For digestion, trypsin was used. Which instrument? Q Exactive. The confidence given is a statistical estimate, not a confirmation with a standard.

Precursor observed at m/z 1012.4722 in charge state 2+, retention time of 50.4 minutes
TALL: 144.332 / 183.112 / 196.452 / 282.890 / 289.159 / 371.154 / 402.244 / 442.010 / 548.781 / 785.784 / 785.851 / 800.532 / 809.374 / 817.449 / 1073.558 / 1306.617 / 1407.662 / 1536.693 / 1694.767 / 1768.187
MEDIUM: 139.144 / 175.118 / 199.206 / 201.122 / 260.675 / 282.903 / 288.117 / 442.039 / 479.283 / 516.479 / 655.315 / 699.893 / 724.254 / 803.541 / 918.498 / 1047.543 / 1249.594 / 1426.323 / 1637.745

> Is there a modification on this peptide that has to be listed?
The answer is no.

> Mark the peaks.
y1 = 175.118; y2 = 289.159; y3 = 402.244; y8 = 817.449; y9 = 918.498; y10 = 1047.543; y12 = 1249.594; y13 = 1306.617; y14 = 1407.662; y15 = 1536.693; y16 = 1637.745; y17 = 1694.767; b2 = 201.122; b2-H2O = 183.112; int TEG = 288.117

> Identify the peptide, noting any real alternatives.
VTEGTETGSDETGSGTLLNR [confident]